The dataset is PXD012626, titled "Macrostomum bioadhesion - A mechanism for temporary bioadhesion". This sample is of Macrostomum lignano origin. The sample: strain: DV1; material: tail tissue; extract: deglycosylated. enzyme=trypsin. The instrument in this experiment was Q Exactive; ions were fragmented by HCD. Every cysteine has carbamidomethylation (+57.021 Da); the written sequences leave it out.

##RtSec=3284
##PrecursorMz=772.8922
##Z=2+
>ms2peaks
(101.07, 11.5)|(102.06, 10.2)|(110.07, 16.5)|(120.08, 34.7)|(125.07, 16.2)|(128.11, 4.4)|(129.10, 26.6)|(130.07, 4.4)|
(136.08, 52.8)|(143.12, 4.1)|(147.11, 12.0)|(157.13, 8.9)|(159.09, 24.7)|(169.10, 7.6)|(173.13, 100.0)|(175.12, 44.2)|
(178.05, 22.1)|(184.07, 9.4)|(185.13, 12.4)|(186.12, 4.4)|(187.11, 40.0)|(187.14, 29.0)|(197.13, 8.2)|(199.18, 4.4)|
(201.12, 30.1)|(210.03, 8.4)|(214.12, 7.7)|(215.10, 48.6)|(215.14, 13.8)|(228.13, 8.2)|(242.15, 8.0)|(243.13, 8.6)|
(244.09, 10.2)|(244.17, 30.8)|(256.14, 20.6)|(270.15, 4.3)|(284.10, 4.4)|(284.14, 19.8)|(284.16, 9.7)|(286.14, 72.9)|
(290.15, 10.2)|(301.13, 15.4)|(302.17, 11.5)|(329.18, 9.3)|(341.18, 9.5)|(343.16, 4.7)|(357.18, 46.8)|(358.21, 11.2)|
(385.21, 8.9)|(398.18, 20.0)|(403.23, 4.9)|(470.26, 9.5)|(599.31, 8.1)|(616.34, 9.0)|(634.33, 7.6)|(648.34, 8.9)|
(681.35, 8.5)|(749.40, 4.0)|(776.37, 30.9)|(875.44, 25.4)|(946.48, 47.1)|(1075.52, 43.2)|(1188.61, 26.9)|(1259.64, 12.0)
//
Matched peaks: 175.12 y1+ +R; 290.15 y2+ +D; 403.23 y3+ +I; 616.34 y5+ +NV; 776.37 y6+ +C; 875.44 y7+ +V; 946.48 y8+ +A; 1075.52 y9+ +E; 1188.61 y10+ +L; 1259.64 y11+ +A; 215.10 b2+ +DV; 286.14 b3+ +A; 357.18 b4+ +A; 470.26 b5+ +L; 599.31 b6+ +E; 187.11 a2+; 329.18 a4+; 242.15 internal VAA; 385.21 internal AALE; 102.06 Imm-E
Proposed peptide: DVAALEAVCNVIDR (high)
Error: +2.2 ppm
Explained intensity: 43%
Cleavages seen: 11 of 13
Observed mass: 1543.770 Da
Order not fixed by the main ion series: D1-V2, N10-V11